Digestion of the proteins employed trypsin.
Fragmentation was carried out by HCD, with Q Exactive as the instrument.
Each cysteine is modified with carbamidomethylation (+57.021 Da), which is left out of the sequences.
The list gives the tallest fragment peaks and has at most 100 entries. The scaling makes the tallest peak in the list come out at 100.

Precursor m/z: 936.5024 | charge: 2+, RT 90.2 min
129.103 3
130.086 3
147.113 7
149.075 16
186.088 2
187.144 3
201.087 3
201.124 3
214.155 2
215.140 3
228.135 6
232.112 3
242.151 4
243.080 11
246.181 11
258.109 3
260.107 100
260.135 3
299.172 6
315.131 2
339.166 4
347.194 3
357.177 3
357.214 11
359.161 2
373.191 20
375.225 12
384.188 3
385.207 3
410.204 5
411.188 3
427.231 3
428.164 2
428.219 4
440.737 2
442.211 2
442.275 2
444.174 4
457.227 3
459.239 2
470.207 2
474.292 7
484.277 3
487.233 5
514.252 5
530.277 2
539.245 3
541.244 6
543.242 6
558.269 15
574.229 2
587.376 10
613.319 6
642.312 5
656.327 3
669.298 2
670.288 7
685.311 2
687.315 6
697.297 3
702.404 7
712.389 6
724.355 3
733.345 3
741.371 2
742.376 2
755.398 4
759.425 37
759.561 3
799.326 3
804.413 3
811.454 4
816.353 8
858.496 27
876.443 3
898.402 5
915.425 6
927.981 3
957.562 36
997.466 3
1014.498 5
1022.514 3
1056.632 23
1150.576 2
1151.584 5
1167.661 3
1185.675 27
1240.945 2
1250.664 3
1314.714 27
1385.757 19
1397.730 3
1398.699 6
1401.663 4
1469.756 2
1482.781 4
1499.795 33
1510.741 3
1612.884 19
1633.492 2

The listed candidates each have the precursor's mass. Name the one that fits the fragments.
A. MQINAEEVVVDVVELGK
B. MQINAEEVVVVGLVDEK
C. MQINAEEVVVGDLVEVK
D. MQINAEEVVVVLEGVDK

C, sequence MQINAEEVVVGDLVEVK. Count the b and y ions that match: 18 for A, 18 for B, 24 for C and 18 for D.

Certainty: 0.99
Fragment ions: y1-H2O 129.103 | y1-NH3 130.086 | y1 147.113 | internal-NA 186.088 | internal-AE 201.087 | internal-QI-CO 214.155 | internal-IN 228.135 | a2 232.112 | internal-QI 242.151 | b2-NH3 243.080 | y2 246.181 | b2 260.107 | internal-INA 299.172 | internal-NAE 315.131 | y3-H2O 357.214 | b3 373.191 | y3 375.225 | internal-VGDL 385.207 | internal-QINA 427.231 | internal-NAEE 444.174 | internal-EEVV 457.227 | a4 459.239 | b4-NH3 470.207 | y4 474.292 | b4 487.233 | a5 530.277 | b5-NH3 541.244 | b5 558.269 | y5 587.376 | b6-H2O 669.298 | b6-NH3 670.288 | b6 687.315 | y6 702.404 | y7 759.425 | b7-NH3 799.326 | b7 816.353 | y8 858.496 | b8-NH3 898.402 | b8 915.425 | precursor-NH3(2+) 927.981 | y9 957.562 | b9-NH3 997.466 | b9 1014.498 | y10 1056.632 | y11-H2O 1167.661 | y11 1185.675 | y12 1314.714 | y13 1385.757 | b13 1398.699 | y14-NH3 1482.781 | y14 1499.795 | y15 1612.884